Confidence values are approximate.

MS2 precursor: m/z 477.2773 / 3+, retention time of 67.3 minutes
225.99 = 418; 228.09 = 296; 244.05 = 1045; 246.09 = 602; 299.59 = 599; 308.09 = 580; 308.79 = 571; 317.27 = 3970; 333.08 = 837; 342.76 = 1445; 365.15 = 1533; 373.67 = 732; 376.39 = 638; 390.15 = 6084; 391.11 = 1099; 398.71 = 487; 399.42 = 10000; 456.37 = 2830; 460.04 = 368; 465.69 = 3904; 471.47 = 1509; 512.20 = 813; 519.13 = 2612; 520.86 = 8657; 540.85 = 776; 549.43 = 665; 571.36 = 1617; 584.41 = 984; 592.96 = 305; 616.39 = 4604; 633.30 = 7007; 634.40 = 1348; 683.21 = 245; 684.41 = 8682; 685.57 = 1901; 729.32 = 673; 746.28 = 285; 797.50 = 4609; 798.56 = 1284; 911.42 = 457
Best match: (tmt)-ILDLLNEGSAR - 99%
Chemical formula: C59[13C]4H109N16[15N]O20 | Calculated mass: 1428.8139 Da | Error: -2.7 ppm | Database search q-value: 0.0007 | Organism: Homo sapiens | Precursor neutral mass: 1428.810 Da
Fragment assignments: b5^2 at 399.42, b4 at 684.41, b7^2 at 520.86, y6 at 633.30, y4 at 390.15, b5 at 797.50, y6^2 at 317.27, b2 or b6^2 at 456.37, y5 at 519.13, b4+i at 685.57, b3 at 571.36, y7-17^2 or y7-18^2 at 365.15, parent-18^3 at 471.47, b4^2 at 342.76, y6+i at 634.40, b5+i at 798.56, y4+i at 391.11, y3 at 333.08, y7^2 at 373.67, y7-17 at 729.32, b8^2 at 549.43, y2 at 246.09, y6-18^2 at 308.09, b6 at 911.42, b9^2 at 592.96, y2-18 at 228.09, y7 at 746.28

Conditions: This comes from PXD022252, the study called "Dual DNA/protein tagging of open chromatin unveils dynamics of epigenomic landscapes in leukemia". The sample was prepared from Homo sapiens. Biotin-labelled nuclear lysates enriched on streptavidin beads, on-bead LysC/trypsin digestion, TMT labelling, pooling, basic reversed-phase fractionation into 24 fractions; nanoLC on Accucore C18, Orbitrap Fusion with SPS-MS3 TMT quantification. Sample conditions: material: nuclear lysate; extract: streptavidin enrichment of biotin-tagged chromatin proteins. Proteolysis was carried out with trypsin. Instrument = LTQ Orbitrap; fragmentation = CID. MS2 resolution: low (0.5 m/z tolerance).